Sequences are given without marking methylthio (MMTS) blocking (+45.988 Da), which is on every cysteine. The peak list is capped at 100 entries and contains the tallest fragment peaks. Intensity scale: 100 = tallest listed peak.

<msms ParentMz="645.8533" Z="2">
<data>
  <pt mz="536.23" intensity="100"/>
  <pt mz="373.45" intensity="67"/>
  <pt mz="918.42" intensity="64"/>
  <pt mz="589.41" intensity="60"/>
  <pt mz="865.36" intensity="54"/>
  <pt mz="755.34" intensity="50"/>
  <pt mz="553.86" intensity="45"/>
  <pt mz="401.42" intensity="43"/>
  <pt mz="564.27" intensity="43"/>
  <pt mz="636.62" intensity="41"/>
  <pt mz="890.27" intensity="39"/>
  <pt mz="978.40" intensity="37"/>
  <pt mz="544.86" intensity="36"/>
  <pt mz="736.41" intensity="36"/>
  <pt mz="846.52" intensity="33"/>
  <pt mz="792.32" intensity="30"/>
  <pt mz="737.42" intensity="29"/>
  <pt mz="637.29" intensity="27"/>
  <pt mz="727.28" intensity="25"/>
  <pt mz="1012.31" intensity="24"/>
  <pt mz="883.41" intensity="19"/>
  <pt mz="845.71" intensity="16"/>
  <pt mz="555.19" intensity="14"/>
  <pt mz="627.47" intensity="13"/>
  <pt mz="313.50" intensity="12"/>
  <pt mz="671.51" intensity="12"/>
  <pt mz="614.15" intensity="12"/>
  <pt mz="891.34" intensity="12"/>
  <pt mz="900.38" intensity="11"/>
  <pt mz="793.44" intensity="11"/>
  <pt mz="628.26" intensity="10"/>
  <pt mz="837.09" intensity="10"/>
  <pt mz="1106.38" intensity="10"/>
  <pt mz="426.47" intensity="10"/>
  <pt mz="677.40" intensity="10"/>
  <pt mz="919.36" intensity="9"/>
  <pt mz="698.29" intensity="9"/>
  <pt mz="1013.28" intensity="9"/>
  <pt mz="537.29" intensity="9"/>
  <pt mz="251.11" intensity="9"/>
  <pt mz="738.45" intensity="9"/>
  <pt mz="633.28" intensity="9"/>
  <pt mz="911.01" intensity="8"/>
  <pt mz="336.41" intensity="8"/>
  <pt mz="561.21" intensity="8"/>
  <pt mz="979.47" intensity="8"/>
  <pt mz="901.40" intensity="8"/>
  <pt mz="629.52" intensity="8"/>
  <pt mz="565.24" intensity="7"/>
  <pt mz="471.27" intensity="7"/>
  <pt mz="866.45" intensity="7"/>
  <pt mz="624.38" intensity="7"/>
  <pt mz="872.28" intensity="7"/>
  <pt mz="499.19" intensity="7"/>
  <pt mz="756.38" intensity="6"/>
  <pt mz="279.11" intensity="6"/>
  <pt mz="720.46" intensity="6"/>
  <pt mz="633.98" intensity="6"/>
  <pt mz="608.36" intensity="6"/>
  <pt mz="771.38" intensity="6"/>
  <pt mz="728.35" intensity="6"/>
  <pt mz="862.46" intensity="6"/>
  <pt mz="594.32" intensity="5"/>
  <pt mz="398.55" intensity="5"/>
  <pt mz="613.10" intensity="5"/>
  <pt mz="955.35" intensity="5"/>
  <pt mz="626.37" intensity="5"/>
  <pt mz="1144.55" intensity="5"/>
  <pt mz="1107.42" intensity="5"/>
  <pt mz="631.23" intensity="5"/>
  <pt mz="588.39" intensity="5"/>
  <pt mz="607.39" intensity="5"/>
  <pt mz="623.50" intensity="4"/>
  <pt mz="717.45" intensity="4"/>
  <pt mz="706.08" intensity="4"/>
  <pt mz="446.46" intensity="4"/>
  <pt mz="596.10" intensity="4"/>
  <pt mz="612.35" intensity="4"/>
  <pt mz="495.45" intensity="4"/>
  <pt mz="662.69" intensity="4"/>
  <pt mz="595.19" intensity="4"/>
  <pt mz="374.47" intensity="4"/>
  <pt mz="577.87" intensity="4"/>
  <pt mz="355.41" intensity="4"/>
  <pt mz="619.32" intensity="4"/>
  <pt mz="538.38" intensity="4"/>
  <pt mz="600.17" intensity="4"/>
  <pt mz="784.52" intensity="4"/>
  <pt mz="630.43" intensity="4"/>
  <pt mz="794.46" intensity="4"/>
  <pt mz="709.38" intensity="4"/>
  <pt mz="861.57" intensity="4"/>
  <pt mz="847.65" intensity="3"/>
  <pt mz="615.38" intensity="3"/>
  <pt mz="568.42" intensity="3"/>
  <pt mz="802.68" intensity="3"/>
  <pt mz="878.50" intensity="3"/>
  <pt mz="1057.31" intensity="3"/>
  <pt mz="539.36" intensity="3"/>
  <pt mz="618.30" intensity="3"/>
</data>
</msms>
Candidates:
1. LAQIESLYPEK: high
Precursor mass error: +4.1 ppm | Backbone bonds with an ion: 8 of 10 | Protein: Myofilin (BEMITA_LOCUS5618, A0A9P0A7T8) | Position in protein: 139-149 | Taxon: Bemisia tabaci | Stretches of unproven order: S6-L7, P9-E10
Ions assigned: 536.23 = y4 | 736.41 = y6 | 865.36 = y7 | 978.40 = y8 | 1106.38 = y9 | 553.86 = y9^2 | 589.41 = y10^2 | 555.19 = b5 | 755.34 = b7 | 918.42 = b8 | 1144.55 = b10 | 631.23 = y5-18 | 900.38 = b8-18 | 636.62 = precursor-18^2 | 537.29 = y4 M+1 | 756.38 = b7 M+1 | 866.45 = y7 M+1 | 919.36 = b8 M+1 | 979.47 = y8 M+1 | 1107.42 = y9 M+1

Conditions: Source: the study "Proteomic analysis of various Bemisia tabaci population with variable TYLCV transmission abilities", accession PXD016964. The origin of the sample is Bemisia tabaci. Sample conditions: material: whole adult insects; medium: cotton seedlings. The proteins were cleaved with trypsin. Instrument used: LTQ Orbitrap Velos. MS2 resolution: low (0.5 m/z tolerance).